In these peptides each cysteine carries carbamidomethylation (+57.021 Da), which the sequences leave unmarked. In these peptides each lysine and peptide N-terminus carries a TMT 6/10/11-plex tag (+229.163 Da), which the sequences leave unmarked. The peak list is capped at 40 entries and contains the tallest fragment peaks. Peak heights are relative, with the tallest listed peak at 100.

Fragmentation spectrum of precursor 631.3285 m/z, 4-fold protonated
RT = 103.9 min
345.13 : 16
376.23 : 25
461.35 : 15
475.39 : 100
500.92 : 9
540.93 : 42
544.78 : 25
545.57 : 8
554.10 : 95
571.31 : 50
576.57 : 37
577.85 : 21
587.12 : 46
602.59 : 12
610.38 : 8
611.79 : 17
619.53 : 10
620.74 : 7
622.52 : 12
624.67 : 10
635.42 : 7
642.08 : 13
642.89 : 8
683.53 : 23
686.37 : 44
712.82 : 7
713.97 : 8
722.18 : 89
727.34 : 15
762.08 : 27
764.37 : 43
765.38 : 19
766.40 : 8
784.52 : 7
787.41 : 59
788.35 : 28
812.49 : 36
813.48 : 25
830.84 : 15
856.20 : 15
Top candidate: N(+0.98)GLSPLHMAAQGDHVECVK (95%)
Calculated mass: 2521.2823 Da
Error: +1.0 ppm
Intensity explained: 76%
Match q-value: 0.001
Residues whose order the peaks leave open: G2-L6, Q11-D13
Labelled peaks:
376.23: y1
475.39: y2
635.42: y3
764.37: y4
500.92: y6++
686.37: y10++
722.18: y11++
787.41: y12++
856.20: y13++
571.31: y13+++
345.13: b1
812.49: b6
540.93: b8++
576.57: b9++
611.79: b10++
762.08: b13++
830.84: b14++
554.10: b14+++
712.82: y11-H2O++
784.52: a6
587.12: b15+++ or y8++
765.38: y4 iso1

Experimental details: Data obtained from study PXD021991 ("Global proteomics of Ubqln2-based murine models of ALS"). Species listed for the study: Homo sapiens and Mus musculus. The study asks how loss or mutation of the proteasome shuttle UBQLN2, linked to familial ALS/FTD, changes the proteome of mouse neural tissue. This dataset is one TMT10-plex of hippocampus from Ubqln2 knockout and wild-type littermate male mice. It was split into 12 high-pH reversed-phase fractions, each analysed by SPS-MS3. The sample: material: hippocampus; tmt channels: Ubqln2 knockout and wild type littermates mixed; method: TMT10-plex SPS-MS3, Orbitrap Fusion; fraction: 3. Enzyme: trypsin. Fragmentation type: CID. Fragment m/z values are accurate only to about 0.5.